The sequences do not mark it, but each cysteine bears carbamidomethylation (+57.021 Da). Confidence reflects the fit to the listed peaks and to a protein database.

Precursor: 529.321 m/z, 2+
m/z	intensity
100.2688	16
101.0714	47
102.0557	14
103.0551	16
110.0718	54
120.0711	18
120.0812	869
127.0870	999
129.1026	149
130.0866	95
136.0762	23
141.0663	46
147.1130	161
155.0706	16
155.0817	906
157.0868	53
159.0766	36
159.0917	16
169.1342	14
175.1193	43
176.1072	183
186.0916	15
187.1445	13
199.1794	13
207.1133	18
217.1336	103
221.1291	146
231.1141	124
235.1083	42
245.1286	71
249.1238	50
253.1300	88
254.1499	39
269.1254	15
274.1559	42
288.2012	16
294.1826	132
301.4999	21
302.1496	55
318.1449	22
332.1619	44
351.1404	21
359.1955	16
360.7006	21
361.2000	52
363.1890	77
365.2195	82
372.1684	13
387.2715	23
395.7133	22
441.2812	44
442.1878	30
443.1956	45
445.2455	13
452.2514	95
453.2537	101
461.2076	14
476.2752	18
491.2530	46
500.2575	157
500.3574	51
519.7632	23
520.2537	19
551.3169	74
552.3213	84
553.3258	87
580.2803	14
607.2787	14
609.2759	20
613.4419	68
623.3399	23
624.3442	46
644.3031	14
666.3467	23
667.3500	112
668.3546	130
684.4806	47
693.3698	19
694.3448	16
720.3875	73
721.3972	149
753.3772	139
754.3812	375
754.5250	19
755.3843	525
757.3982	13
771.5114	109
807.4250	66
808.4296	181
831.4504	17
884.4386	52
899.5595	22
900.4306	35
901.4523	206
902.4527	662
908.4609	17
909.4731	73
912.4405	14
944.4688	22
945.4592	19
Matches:
1. GTQSALLVIR [0.90]
Formula: C46H84N14O14
Theoretical neutral mass: 1056.6291 Da
Matched intensity: 6%
Bonds covered: 8 of 9
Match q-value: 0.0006
Source protein: E3 ubiquitin-protein ligase E3D (UBE3D, A0A8V0XJC4)
Precursor neutral mass: 1056.627 Da
Order taken from the database: G1-T2
Marked peaks: 771.5114 y7; 613.4419 y5; 500.3574 y4; 684.4806 y6; 101.0714 imm. Q; 141.0663 b2-H2O; 441.2812 y8-H2O²⁺; 175.1193 y1; 159.0766 b2; 387.2715 y3; 899.5595 y8; 288.2012 y2; 269.1254 b3-H2O

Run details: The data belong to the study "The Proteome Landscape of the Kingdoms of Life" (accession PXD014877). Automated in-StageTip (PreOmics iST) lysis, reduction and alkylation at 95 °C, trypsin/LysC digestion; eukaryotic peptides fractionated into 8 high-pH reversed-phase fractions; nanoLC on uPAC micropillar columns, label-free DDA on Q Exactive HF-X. The sample: organism: Gallus gallus; fraction: high-pH fraction 7. The digestion used trypsin. The fragmentation method was HCD.